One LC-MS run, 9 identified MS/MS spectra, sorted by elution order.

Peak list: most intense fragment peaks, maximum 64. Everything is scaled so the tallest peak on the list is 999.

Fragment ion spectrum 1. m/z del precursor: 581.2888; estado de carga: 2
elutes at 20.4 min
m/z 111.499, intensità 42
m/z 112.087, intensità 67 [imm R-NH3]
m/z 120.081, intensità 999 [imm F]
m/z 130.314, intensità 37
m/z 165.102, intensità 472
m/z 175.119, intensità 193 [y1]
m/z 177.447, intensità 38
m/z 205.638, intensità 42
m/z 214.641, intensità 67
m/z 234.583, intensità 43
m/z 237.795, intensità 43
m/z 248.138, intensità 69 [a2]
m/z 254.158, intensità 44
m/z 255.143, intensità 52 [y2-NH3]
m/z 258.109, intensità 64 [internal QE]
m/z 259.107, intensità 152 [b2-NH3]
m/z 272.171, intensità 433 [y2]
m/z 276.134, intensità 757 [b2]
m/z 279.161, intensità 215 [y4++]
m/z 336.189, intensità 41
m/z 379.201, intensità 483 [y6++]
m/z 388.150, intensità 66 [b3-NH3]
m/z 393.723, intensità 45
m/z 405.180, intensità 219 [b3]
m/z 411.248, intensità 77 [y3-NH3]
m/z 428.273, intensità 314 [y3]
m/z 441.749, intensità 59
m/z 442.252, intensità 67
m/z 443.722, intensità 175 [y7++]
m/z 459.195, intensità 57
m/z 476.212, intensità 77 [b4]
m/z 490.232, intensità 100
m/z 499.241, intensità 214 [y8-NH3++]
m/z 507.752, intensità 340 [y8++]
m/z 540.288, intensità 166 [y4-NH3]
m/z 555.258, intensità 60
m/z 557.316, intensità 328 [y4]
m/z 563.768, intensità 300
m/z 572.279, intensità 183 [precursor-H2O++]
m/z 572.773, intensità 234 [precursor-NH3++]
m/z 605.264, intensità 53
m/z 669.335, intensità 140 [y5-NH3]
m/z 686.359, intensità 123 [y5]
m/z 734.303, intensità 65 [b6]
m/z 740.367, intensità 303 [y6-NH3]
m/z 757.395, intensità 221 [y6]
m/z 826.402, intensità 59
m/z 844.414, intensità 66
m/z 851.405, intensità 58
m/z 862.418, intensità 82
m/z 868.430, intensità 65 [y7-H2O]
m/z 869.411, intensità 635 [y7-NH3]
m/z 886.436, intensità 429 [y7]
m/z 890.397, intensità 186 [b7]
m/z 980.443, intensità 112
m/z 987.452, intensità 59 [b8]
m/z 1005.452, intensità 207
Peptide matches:
- FQEAEERPR (prob. 0.99)
Formula: C49H76N16O17
Precursor error: +4.8 ppm
Source protein: Heat shock protein 105 kDa (Hsph1, Q66HA8)
Position in protein: 707-715
Precursor neutral mass: 1160.563 Da

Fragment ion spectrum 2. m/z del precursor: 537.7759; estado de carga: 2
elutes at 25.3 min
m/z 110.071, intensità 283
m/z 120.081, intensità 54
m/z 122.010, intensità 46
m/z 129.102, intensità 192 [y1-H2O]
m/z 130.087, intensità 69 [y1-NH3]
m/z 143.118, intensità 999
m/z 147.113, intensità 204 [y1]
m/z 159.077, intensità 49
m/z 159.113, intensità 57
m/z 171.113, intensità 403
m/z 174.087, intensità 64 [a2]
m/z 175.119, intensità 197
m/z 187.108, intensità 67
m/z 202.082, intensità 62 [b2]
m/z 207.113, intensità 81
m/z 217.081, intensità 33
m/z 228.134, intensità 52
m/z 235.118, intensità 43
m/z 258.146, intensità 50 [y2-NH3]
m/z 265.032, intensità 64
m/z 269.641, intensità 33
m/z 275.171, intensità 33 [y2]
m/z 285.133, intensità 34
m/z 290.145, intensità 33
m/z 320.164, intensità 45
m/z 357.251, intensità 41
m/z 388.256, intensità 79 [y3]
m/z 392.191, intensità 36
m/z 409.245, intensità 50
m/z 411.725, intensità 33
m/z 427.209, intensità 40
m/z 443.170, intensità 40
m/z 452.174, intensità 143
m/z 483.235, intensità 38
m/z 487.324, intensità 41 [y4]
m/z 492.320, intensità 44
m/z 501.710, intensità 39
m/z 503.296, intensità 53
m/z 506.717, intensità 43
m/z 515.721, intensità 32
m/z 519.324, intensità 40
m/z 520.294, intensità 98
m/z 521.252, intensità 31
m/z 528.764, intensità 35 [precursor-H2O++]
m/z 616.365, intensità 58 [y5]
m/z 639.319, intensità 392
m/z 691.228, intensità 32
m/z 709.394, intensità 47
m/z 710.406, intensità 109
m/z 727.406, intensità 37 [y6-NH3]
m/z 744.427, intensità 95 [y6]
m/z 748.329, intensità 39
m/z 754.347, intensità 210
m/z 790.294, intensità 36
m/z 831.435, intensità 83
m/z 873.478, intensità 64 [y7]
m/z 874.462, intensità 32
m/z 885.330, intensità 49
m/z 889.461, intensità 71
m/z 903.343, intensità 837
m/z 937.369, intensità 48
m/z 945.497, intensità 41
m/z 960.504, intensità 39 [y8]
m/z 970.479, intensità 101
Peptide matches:
- NSEQEVLQK (prob. 0.90)
Formula: C44H75N13O18
Precursor error: +1.8 ppm
Precursor neutral mass: 1073.537 Da

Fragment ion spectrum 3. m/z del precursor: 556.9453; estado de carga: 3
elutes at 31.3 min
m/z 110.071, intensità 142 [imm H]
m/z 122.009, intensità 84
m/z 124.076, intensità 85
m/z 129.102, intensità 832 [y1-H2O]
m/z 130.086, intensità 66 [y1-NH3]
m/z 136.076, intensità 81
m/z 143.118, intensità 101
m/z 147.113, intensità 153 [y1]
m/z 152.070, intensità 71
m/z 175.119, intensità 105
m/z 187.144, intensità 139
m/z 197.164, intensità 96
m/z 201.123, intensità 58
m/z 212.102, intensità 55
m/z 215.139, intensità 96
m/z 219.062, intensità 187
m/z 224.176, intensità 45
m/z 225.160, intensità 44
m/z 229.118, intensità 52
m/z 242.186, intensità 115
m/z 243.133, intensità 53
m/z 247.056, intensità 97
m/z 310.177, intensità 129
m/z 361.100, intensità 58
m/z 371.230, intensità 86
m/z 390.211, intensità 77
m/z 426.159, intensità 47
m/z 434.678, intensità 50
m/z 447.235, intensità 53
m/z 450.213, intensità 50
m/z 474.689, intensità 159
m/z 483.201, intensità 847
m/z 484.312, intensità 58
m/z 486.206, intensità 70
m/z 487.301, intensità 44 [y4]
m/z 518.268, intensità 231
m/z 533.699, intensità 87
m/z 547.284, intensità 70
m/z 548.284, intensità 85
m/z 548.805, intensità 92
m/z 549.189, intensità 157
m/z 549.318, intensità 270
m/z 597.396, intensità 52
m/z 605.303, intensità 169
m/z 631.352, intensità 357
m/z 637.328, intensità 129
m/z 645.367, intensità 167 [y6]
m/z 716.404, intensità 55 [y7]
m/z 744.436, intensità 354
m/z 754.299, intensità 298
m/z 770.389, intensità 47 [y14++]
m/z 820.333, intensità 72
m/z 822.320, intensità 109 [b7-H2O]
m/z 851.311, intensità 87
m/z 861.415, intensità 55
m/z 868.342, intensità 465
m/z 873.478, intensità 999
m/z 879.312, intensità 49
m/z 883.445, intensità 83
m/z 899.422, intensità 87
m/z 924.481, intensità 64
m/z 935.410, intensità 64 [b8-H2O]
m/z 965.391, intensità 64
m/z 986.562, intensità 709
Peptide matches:
- ETDEHLDLAGTSRPK (prob. 0.90)
Formula: C69H113N21O27
Precursor error: +1.6 ppm
Source protein: PPFIA binding protein 1 (Ppfibp1, A0A8I6ATF2)
Position in protein: 563-577
Precursor neutral mass: 1667.814 Da
Another precursor seems to contribute: KLEIIQSQR (2+), giving y1 175.12, b2 242.19, b3 371.23, y3 390.21, b4 484.31, y4 518.27, b5 597.40, y5 631.35, y6 744.44, y7 873.48, y8 986.56

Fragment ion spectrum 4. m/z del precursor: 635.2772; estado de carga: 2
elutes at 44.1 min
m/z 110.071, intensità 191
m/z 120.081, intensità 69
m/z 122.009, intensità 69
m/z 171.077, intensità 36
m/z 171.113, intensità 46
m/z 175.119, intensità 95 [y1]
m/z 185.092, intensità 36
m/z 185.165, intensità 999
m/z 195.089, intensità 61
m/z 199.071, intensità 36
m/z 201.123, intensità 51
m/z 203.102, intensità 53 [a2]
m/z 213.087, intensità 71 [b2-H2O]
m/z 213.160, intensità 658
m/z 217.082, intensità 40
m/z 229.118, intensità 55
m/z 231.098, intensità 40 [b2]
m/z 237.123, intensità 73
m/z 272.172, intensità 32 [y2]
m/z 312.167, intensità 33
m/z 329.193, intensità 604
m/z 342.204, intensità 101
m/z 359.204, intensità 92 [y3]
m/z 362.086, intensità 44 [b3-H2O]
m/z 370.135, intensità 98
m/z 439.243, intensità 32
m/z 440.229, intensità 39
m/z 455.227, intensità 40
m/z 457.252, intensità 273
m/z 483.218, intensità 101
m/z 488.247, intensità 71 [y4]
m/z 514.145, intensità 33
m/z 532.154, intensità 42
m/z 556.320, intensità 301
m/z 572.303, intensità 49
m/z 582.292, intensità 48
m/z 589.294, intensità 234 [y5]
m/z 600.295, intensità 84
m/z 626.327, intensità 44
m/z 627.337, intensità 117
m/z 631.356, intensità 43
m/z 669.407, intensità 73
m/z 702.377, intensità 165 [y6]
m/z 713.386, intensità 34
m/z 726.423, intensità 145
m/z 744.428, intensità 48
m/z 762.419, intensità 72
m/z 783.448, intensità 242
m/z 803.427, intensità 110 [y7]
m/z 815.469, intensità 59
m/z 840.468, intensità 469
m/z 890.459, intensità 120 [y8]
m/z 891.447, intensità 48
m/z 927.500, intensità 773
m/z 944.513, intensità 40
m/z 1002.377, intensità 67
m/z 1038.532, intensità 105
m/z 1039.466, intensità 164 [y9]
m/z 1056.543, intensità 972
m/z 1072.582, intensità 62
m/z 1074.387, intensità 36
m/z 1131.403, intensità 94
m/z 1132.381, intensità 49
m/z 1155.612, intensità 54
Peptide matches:
- ETC[Methylthio]STLTESPR (prob. 0.90)
Formula: C49H84N14O21S2
Precursor error: +1.7 ppm
Source protein: Enhancer of mRNA-decapping protein 4 (Edc4, Q3ZAV8)
Position in protein: 842-852
Precursor neutral mass: 1268.540 Da

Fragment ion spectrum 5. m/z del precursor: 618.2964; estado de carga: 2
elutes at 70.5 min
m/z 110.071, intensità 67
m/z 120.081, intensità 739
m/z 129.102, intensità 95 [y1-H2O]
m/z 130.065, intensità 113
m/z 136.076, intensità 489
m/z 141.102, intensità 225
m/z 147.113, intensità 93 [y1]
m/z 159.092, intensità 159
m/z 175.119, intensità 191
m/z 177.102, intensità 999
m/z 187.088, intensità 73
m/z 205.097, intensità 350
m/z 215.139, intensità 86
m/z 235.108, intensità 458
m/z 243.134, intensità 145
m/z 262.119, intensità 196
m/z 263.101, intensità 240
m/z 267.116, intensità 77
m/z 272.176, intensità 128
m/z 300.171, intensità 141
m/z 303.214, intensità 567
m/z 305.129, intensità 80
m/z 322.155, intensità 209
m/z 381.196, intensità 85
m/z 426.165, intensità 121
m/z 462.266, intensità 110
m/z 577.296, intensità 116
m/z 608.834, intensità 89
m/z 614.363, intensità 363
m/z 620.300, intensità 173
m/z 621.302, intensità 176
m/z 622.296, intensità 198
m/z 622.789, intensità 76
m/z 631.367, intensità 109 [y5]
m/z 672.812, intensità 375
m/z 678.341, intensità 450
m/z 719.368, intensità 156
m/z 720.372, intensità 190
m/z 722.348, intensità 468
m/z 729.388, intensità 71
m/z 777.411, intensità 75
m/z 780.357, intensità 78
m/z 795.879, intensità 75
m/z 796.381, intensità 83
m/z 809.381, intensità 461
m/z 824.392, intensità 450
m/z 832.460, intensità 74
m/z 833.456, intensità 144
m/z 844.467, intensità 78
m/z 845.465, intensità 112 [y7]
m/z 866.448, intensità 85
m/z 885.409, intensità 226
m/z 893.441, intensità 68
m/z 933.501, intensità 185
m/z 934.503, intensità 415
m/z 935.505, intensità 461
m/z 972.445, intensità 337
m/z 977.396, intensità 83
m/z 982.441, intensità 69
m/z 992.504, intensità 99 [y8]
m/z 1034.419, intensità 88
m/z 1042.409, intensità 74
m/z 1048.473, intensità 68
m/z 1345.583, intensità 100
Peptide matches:
- ENM[Oxidation]DVLEELK (prob. 0.90)
Formula: C51H86N12O21S
Precursor error: +2.5 ppm
Source protein: 4-hydroxyphenylpyruvate dioxygenase (Hpd, P32755)
Position in protein: 312-321
Precursor neutral mass: 1234.578 Da
Another precursor seems to contribute: DFYMTDSISR (2+), giving y1 175.12, b2 263.10, b3 426.17, y4 462.27, y5 577.30, y6 678.34, y7 809.38, y8 972.45

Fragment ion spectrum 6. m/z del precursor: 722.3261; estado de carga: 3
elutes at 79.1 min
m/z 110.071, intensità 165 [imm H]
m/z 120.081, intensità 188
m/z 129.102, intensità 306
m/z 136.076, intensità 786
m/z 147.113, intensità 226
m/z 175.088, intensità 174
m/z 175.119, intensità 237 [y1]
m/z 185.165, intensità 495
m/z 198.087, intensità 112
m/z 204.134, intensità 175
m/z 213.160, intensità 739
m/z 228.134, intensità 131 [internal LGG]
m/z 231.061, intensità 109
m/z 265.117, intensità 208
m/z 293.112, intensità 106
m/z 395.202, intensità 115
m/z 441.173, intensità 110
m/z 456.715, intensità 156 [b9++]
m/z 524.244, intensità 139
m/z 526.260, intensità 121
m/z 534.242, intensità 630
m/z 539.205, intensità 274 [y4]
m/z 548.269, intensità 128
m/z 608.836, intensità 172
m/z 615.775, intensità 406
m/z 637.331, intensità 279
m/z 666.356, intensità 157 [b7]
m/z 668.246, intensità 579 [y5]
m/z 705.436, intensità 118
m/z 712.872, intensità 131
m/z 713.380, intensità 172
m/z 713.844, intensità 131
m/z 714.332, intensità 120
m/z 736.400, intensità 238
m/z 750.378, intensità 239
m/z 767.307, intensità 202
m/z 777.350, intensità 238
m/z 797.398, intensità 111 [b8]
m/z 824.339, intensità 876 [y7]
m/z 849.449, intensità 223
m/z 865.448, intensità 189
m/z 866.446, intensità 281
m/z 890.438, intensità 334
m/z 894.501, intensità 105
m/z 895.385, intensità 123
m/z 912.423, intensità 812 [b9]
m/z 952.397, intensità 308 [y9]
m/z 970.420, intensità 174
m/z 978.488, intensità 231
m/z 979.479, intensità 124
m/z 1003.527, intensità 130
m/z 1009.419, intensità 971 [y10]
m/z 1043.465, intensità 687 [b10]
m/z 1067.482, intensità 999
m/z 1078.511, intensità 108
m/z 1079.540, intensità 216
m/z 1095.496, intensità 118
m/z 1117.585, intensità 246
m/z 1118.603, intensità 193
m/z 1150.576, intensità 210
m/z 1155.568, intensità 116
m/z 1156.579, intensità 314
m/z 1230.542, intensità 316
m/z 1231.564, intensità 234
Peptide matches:
- TAIHTAAMDMLGGAGVESQC[Methylthio]R (prob. 0.99)
Formula: C86H145N27O30S4
Precursor error: +1.4 ppm
Precursor neutral mass: 2163.956 Da

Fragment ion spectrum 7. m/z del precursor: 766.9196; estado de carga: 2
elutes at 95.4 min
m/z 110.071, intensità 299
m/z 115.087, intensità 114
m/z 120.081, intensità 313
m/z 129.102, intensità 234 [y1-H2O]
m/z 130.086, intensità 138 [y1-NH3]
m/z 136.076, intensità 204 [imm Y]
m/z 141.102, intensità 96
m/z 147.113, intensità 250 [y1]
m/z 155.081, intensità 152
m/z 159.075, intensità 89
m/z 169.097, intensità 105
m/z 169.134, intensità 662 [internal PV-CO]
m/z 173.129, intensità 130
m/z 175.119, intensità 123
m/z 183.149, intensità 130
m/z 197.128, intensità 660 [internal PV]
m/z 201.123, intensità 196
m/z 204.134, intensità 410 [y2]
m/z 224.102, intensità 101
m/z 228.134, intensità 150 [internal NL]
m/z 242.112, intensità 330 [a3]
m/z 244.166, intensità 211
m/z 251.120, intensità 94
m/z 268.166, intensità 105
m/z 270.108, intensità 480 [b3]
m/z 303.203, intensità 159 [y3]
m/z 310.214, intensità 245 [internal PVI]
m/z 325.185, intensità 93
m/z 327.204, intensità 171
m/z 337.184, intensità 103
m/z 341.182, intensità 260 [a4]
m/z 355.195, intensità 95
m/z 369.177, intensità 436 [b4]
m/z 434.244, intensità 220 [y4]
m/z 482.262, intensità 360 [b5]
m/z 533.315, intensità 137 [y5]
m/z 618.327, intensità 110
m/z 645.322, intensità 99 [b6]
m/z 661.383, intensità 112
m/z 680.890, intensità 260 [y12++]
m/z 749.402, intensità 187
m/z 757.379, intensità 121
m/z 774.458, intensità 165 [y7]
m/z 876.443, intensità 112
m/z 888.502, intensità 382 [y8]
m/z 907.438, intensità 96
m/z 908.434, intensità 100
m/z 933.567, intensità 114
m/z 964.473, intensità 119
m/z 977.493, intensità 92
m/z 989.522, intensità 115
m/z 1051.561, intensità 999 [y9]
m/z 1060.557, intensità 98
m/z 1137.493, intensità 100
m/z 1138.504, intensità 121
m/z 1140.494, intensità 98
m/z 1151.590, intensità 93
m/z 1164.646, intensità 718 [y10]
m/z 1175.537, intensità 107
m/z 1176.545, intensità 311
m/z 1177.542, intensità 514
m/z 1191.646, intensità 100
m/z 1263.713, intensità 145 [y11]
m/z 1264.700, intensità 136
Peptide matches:
- GDPVIYNLQVMVGK (prob. 0.90)
Formula: C69H113N17O20S
Precursor error: +11.6 ppm
Source protein: Fibronectin type III domain containing 3a (Fndc3a, A0A8I6AXU9)
Position in protein: 1095-1108
Precursor neutral mass: 1531.825 Da

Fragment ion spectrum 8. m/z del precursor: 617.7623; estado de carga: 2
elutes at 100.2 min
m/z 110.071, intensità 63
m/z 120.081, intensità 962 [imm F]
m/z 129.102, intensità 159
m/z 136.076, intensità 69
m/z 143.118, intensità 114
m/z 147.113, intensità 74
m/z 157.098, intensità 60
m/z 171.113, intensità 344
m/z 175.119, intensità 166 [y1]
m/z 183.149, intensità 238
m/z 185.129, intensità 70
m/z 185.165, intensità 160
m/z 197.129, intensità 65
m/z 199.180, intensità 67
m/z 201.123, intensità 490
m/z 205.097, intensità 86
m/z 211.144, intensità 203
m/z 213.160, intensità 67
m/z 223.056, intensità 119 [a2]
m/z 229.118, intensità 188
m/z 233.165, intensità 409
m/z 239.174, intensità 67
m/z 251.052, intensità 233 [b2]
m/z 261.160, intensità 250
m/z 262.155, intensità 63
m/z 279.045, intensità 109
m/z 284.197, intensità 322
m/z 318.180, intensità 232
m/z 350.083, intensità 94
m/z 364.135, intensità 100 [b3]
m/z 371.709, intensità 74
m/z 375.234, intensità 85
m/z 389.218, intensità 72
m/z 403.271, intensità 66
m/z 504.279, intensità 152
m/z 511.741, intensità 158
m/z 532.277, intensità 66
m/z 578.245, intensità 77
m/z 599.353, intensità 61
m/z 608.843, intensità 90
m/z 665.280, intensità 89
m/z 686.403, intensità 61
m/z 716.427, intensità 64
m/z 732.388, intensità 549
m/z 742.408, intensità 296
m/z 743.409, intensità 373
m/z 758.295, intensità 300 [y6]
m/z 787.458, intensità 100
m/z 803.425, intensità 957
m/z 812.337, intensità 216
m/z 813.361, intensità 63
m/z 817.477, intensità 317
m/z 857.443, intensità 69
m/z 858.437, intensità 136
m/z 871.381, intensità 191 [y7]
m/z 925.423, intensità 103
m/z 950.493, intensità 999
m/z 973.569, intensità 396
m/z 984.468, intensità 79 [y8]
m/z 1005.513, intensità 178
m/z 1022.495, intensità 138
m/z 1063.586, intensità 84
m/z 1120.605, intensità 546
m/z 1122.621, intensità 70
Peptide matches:
- TC[Methylthio]LIC[Methylthio]ADTFR (prob. 0.90)
Formula: C50H83N13O15S4
Precursor error: +7.0 ppm
Precursor neutral mass: 1233.510 Da

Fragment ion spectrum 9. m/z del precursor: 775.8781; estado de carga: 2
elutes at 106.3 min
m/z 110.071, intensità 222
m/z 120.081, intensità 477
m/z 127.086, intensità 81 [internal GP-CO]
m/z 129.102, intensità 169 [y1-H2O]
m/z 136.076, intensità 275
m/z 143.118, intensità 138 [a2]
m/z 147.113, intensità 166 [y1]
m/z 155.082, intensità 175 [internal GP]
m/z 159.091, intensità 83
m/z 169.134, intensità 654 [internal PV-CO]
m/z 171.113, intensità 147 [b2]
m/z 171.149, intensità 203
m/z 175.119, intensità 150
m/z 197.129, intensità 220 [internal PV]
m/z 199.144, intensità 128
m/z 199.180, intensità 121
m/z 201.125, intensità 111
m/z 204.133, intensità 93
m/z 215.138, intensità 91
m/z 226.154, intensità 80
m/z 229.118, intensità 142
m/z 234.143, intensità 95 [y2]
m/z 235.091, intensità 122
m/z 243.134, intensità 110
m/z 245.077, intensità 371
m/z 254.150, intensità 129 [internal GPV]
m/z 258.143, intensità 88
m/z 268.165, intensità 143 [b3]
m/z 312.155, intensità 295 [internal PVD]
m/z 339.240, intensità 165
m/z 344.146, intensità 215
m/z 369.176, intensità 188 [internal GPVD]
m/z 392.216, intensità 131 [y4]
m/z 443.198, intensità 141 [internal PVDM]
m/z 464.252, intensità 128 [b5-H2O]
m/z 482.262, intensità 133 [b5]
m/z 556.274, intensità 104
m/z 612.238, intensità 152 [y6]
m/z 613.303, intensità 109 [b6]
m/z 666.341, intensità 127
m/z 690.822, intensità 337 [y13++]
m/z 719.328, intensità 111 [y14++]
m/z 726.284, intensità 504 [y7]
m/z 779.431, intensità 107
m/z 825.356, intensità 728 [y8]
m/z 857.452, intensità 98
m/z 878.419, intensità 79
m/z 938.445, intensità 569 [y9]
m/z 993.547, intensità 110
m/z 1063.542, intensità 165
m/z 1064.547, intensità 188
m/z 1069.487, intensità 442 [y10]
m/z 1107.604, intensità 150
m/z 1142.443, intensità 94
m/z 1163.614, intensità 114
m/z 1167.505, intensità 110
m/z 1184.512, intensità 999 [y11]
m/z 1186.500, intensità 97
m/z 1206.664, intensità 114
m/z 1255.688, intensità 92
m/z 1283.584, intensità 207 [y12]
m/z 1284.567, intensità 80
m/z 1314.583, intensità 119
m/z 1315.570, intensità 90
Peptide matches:
- LGPVDMLVNC[Methylthio]AGTSK (prob. 0.99)
Formula: C64H111N17O21S3
Precursor error: +7.3 ppm
Source protein: 3-dehydrosphinganine reductase (Kdsr, A0A8I6AMK1)
Position in protein: 112-126
Precursor neutral mass: 1549.742 Da

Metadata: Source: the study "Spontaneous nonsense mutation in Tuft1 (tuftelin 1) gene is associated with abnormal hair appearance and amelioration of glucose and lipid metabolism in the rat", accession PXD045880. Organism(s): Rattus norvegicus. Recorded for this sample: strain: BXH6 recombinant inbred; material: liver; genotype: Tuft1 nonsense mutant. Protease: trypsin. Spectra from Orbitrap Exploris 480, fragmentation method HCD.